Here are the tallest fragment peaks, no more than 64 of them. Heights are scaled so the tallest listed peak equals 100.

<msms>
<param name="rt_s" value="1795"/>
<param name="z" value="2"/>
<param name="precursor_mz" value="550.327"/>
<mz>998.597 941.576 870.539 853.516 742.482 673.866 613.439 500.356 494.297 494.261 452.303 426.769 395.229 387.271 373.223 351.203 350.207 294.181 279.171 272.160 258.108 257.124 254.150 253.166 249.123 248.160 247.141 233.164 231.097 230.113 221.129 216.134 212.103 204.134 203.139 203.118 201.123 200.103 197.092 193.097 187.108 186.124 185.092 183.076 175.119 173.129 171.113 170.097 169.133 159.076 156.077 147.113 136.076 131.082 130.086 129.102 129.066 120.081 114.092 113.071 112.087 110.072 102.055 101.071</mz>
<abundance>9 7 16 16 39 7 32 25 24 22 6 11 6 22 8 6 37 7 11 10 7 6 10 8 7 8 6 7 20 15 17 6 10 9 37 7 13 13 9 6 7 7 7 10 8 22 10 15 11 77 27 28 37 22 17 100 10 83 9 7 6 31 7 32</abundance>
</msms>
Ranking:
#1 TGAQELLRVL [0.99]
Share of listed intensity explained: 32%; Bonds covered: 7 of 9; Protein: Gelsolin (GSN, Q28372); Protein positions: 565-574; Taxon: Equus caballus; Specificity: one end was not made by the enzyme; Order not shown by the fragments: R8-L10
Peak annotations:
159.08	b2
742.48	y6
101.07	imm(Q)
613.44	y5
500.36	y4
387.27	y3
131.08	a2
870.54	y7
853.52	y7-NH3
230.11	b3
426.77	y7-H2O++
212.10	b3-H2O
114.09	y1-H2O
998.60	y9
941.58	y8
102.06	imm(E)
112.09	imm(R-NH3)
257.12	GAQ internal

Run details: The specimen is from Equus caballus. Sample details: material: synovial fluid; extract: ProteoMiner depleted. The protein sample was treated with trypsin for digestion. Data acquired on Q Exactive.